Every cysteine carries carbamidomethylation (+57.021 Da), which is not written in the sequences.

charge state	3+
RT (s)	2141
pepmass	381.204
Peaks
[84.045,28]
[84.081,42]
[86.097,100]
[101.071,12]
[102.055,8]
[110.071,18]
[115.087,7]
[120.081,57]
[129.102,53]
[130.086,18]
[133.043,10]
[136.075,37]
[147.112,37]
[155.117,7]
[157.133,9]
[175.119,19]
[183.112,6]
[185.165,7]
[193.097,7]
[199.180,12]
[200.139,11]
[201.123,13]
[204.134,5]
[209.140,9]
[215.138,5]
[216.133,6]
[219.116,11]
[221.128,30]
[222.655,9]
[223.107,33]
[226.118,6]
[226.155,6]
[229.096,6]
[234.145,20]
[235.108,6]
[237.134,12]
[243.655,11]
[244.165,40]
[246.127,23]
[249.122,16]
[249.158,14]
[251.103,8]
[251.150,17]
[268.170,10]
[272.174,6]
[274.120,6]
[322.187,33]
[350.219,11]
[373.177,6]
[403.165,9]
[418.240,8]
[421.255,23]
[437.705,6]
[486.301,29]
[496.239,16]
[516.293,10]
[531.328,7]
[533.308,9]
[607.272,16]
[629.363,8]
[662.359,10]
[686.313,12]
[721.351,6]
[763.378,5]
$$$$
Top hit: ALHVPQDFSK
Certainty: very strong, 99%
Alternative assignments: -
Chemical formula: C52H80N14O15
Share of listed intensity explained: 48%
Bonds covered: 5 of 9
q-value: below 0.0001
From protein: Serpin domain-containing protein (A0A7M6UNT5)
Protein positions: 97-106
Organism: Nasonia vitripennis
Order taken from the database: A1-H3, P5-Q6, D7-F8
Fragment ions: 147.112 y1, 234.145 y2, 496.239 y4, 721.351 y6, 322.187 b3, 421.255 b4, 129.102 y1-H2O, 130.086 y1-NH3, 216.133 y2-H2O, 607.272 y5-NH3, 157.133 a2, 350.219 int. LHV, 84.045 Imm-Q-NH3, 84.081 Imm-K-NH3, 86.097 Imm-L/I, 101.071 Imm-Q, 110.071 Imm-H, 120.081 Imm-F

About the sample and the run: This sample is of Nasonia vitripennis origin. The digestion used trypsin. Measured on Q Exactive HF.